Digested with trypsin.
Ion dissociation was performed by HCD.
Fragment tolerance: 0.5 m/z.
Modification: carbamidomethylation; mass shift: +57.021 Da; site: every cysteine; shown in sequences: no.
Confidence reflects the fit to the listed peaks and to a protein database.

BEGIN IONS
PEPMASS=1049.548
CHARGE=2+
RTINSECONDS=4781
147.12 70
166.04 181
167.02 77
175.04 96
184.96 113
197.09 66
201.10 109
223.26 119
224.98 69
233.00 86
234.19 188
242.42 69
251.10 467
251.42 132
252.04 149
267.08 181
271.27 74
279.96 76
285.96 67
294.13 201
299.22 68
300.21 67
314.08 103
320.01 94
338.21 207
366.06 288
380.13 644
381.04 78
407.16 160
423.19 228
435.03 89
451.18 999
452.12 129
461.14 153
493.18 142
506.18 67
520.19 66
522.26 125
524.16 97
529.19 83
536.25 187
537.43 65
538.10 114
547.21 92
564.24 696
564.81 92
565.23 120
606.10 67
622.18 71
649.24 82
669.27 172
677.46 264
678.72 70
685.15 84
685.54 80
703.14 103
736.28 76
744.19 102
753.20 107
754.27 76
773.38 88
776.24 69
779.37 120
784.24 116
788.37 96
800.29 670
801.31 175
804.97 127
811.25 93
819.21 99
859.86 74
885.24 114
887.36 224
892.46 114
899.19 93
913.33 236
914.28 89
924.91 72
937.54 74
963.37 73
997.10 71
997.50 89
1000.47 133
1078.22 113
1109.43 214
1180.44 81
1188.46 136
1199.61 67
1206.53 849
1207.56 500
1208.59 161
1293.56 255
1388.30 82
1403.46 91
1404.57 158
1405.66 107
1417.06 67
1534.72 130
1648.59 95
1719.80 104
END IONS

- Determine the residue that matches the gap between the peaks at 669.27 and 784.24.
  Difference 114.97, in line with aspartate (D) (residue mass 115.03).

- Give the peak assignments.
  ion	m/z
y1	147.12
y2	294.13
y3	407.16
y4	522.26
y5	669.27
y6	784.24
y9	1109.43
y10	1206.53
y11	1293.56
y13	1534.72
y15++	859.86
y16++	924.91
b2	251.10
b3	380.13
b4	451.18
b5	564.24
b6	677.46
b8	892.46
b11	1199.61
y12-NH3	1404.57
b2-H2O	233.00
b7-NH3	788.37
a4	423.19
a5	536.25
b3 M+1	381.04
b4 M+1	452.12
y10 M+1	1207.56
y12-NH3 M+1	1405.66

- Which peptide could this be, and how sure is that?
  #1 IHEAIIQSPPIDDFDIFK | 0.99

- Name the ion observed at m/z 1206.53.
  What appears at m/z 1206.53 is y10, namely the last 10 residues (PPIDDFDIFK), charge 1+.

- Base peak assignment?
  m/z 451.18 represents b4, namely the first 4 residues (IHEA), charge 1+.

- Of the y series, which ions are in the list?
  y1, y2, y3, y4, y5, y6, y9, y10, y11, y13, y15 and y16.

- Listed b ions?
  b2, b3, b4, b5, b6, b8 and b11.